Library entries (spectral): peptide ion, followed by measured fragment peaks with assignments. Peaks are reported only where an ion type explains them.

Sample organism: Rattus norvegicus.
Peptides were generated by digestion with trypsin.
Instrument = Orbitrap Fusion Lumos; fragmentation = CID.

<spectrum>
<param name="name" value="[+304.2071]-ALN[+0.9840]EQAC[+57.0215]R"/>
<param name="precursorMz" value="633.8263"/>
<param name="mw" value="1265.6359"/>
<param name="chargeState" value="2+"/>
<mz_array>376.251 489.333 604.384 663.286 778.306 861.464 891.406 932.479 1092.562</mz_array>
<intensity_array>0.16 0.17 0.95 1.00 0.15 0.06 0.11 0.08 0.07</intensity_array>
<ion>"b1" "b2" "b3" "y5" "y6" "b5" "y7" "b6" "b7"</ion>
</spectrum>
Probability correct: 85%
Also possible: [+304.2071]-ALDPMMER, 15%